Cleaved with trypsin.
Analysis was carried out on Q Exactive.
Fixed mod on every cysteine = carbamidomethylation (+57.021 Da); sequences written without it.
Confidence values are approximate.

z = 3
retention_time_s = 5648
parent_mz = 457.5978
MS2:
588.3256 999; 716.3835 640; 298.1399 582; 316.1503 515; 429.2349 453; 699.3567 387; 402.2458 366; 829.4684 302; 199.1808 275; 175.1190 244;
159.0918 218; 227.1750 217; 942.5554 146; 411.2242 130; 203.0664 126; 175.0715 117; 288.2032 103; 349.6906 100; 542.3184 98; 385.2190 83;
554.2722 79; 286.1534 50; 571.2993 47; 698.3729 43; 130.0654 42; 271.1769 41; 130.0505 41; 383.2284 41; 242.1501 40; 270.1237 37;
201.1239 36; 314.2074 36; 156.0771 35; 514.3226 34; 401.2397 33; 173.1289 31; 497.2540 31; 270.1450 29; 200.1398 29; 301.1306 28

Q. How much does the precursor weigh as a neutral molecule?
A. Mass (neutral) 1369.772 Da, computed as (m/z − 1.00728) × 3.

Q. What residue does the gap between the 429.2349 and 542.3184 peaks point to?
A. Peak-to-peak difference 113.0835; matches leucine or isoleucine (L/I), residue mass 113.0841.

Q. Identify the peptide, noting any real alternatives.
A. DSLLIIQWNIR
Confidence: 99%
Runners-up: none found

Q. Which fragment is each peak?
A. 588.3256 -> y4+, 716.3835 -> y5+, 298.1399 -> b3-H2O+, 316.1503 -> b3+, 429.2349 -> b4+, 699.3567 -> y5-NH3+, 402.2458 -> y3+, 829.4684 -> y6+, 199.1808 -> int(LL-CO), 175.1190 -> y1+, 159.0918 -> Imm-W, 227.1750 -> int(LL), 942.5554 -> y7+, 411.2242 -> b4-H2O+, 203.0664 -> b2+, 175.0715 -> a2+, 288.2032 -> y2+, 542.3184 -> b5+, 385.2190 -> y3-NH3+, 286.1534 -> y4-NH3++, 571.2993 -> y4-NH3+, 271.1769 -> y2-NH3+, 242.1501 -> int(IQ), 201.1239 -> int(SL), 314.2074 -> int(SLL), 514.3226 -> a5+, 401.2397 -> a4+, 173.1289 -> int(SL-CO), 301.1306 -> int(WN)

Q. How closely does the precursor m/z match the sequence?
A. Referenced to the computed m/z of 457.5979, the error is -0.2 ppm.